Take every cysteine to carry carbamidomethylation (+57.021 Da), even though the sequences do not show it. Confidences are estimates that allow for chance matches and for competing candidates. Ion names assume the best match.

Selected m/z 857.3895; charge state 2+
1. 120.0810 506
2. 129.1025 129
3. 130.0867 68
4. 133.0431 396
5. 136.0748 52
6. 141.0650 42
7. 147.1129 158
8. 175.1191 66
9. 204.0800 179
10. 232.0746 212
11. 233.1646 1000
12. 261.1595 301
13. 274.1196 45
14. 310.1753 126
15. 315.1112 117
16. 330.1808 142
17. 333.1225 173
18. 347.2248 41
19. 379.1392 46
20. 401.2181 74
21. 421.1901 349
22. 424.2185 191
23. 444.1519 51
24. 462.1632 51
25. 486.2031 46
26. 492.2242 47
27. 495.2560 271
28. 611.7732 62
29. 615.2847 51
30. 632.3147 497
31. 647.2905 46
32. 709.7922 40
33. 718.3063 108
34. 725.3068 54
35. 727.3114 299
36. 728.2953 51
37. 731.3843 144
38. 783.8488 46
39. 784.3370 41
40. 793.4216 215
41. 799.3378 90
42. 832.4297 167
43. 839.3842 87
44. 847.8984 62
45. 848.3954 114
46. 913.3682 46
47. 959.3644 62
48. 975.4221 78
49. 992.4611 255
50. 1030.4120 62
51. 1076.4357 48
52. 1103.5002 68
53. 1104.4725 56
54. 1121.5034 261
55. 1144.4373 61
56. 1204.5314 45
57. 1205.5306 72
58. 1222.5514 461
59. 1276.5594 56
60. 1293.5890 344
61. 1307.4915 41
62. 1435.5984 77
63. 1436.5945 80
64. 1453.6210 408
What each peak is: y1 +K (147.1129) | y2 +Y (310.1753) | y3 +N (424.2185) | y4 +A (495.2560) | y5 +H (632.3147) | y6 +V (731.3843) | y7 +T (832.4297) | y8 +C (992.4611) | y9 +E (1121.5034) | y10 +T (1222.5514) | y10++ (611.7732) | y11 +A (1293.5890) | y12 +C (1453.6210) | y12++ (727.3114) | y13++ +I (783.8488) | b2 +FI (261.1595) | b3 +C (421.1901) | b4 +A (492.2242) | b13++ (784.3370) | y1-H2O (129.1025) | y1-NH3 (130.0867) | y5-NH3 (615.2847) | y9-H2O (1103.5002) | y9-NH3 (1104.4725) | y10-H2O (1204.5314) | y10-NH3 (1205.5306) | y11-NH3 (1276.5594) | y12-H2O (1435.5984) | y12-NH3 (1436.5945) | y12-H2O++ (718.3063) | a2 (233.1646) | int CA-CO (204.0800) | int CA (232.0746) | int IC (274.1196) | int CAT-H2O (315.1112) | int CAT (333.1225) | int CATE (462.1632) | imm F (120.0810) | imm C(cam) (133.0431) | imm Y (136.0748)
Match: FICATECTVHANYK, probability 99%
Modified residues: only the fixed ones
Elemental formula: C74H112N20O23S2
Monoisotopic mass: 1712.7651 Da
Precursor error: -0.4 ppm
Explained intensity: 83%
Backbone bonds with an ion: 13 of 13
Precursor neutral mass: 1712.764 Da

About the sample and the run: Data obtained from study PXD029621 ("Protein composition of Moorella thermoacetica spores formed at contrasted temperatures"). Sample from Moorella thermoacetica ATCC 39073. Experimental condition: strain: ATCC 39073; material: spores; treatment: sporulation at 55 °C; medium: meat liver agar; extract: total spore protein extract. The proteins had been digested by trypsin. Mass spectrometer Exactive Plus, fragmentation HCD.